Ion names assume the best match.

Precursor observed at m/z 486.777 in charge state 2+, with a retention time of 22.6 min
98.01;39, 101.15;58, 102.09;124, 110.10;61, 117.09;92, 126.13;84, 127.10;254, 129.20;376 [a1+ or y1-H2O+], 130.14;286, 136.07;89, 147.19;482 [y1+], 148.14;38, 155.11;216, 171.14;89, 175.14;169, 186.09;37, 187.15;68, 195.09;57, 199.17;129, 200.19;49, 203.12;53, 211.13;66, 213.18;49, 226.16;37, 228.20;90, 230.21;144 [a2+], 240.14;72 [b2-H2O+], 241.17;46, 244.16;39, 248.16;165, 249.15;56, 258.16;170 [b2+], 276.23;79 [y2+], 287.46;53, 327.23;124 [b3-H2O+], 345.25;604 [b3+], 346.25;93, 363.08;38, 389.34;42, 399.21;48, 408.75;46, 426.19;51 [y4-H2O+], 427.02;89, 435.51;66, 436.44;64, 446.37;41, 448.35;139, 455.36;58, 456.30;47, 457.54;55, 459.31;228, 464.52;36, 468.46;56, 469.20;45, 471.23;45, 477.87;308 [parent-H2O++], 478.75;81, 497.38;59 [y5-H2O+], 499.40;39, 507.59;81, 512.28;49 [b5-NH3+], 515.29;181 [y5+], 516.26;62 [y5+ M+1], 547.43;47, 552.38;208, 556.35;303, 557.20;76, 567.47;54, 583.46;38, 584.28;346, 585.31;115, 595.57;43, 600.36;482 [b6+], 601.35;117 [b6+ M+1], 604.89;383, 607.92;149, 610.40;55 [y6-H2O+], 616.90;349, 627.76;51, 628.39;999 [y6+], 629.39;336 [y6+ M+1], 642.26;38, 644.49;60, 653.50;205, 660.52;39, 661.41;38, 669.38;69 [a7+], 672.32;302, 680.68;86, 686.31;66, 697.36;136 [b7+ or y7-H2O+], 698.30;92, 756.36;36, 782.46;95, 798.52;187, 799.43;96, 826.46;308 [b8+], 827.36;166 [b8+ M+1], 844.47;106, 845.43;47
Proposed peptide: RTSIAAPEK [0.98]
Cleavages seen: 6 of 8
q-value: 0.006
Stretches of unproven order: R1-T2

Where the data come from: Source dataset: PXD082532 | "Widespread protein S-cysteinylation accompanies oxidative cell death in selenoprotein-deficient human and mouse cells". Species in the dataset: Homo sapiens and Mus musculus. The sample: extract: in-gel tryptic digest. Proteins were subjected to digestion with trypsin. Instrument: Orbitrap Fusion Lumos, HCD. Expect fragment mass errors of up to 0.5 m/z.